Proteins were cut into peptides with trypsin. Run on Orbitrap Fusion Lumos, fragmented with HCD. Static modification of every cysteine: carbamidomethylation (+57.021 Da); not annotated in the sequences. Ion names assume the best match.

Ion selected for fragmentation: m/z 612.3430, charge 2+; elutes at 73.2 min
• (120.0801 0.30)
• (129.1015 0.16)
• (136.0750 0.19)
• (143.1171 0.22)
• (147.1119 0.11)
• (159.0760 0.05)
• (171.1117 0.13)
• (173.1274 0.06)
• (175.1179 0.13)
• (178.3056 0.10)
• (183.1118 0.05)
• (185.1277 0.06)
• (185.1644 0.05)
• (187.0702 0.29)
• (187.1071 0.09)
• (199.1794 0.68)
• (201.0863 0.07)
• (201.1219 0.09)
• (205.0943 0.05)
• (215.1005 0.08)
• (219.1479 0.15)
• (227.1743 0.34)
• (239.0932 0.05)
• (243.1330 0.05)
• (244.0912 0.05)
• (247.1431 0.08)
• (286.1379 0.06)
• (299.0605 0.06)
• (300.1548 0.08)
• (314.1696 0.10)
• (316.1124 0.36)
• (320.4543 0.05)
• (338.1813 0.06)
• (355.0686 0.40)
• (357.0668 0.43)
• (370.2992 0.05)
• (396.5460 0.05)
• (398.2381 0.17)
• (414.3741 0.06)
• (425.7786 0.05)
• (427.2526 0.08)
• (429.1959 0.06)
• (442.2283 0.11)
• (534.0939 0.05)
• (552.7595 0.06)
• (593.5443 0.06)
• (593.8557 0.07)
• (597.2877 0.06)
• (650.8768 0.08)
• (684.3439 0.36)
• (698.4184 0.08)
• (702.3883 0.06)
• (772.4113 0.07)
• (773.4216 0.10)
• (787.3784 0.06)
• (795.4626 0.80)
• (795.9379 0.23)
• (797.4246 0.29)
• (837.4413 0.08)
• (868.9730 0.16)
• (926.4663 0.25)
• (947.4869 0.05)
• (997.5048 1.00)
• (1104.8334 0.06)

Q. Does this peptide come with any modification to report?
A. No modifications to list.

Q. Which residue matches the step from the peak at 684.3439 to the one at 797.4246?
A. Difference 113.0807, in line with leucine or isoleucine (L/I) (residue mass 113.0841).

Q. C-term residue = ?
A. Arginine, symbol R.

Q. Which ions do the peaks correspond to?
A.
175.1179 y1 +R
338.1813 y2 +Y
684.3439 y5 +AFQ
797.4246 y6 +I
926.4663 y7 +E
997.5048 y8 +A
227.1743 b2 +LI
427.2526 b4 +AE
199.1794 a2
314.1696 int(IAE)
120.0801 immonium F
136.0750 immonium Y

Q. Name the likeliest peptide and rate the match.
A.
1. LIAEIAFQYR - 99%

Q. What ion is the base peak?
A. The ion at m/z 997.5048 is y8, corresponding to the last 8 residues (AEIAFQYR), charge 1+.